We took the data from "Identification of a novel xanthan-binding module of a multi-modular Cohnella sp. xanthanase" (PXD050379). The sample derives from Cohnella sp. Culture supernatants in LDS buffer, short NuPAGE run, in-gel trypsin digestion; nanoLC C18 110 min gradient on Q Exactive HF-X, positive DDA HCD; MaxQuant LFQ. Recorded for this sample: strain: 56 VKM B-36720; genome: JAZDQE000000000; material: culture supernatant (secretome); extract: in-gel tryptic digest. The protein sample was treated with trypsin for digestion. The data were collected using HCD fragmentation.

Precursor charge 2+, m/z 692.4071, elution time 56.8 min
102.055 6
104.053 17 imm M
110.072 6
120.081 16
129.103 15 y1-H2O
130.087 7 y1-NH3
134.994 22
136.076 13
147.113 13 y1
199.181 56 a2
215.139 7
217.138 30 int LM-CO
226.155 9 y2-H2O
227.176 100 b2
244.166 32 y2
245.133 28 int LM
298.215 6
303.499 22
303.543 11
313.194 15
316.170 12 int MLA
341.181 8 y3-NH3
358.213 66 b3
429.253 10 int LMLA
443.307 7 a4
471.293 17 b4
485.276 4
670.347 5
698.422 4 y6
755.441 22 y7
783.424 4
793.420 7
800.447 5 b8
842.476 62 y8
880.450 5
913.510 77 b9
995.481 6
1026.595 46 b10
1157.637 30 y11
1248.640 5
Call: LLMLASGNILNPK
Assignment confidence: firm
Elemental formula: C62H110N16O17S
Matched intensity: 81%
Source protein: DNA-directed RNA polymerase subunit beta' (rpoC, A0ABT6T964)
Protein positions: 471-483
Precursor neutral mass: 1382.800 Da
Order taken from the database: none